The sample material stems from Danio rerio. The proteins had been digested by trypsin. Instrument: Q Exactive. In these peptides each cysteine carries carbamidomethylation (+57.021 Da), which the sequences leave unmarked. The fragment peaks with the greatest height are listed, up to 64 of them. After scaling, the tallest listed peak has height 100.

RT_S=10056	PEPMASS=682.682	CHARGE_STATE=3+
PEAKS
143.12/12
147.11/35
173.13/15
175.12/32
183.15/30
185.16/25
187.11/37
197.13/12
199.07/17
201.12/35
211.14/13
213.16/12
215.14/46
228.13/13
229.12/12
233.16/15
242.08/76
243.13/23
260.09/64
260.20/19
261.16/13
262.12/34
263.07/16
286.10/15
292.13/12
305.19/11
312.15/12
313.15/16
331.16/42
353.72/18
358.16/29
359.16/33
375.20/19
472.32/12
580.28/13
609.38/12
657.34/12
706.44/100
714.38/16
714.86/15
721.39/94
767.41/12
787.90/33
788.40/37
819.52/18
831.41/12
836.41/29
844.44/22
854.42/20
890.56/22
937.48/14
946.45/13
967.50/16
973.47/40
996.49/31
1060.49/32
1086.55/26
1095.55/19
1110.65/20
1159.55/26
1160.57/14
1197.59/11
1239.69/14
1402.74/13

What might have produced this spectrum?
* GSDVIFNVQLHDPSNYLK	confident

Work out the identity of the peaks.
* 147.11 = y1
* 260.20 = y2
* 721.39 = y6
* 836.41 = y7
* 973.47 = y8
* 1086.55 = y9
* 657.34 = y11++
* 787.90 = y13++
* 844.44 = y14++
* 260.09 = b3
* 359.16 = b4
* 1197.59 = y10-NH3
* 242.08 = b3-H2O
* 331.16 = a4
* 375.20 = internal-IFN
* 788.40 = y13++ M+1

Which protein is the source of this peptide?
Glycoprotein (transmembrane) nmb (gpnmb, E7F7J7), residues 259 to 276.

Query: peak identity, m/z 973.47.
The peak at m/z 973.47 belongs to y8, i.e. the last 8 residues (HDPSNYLK), charge 1+.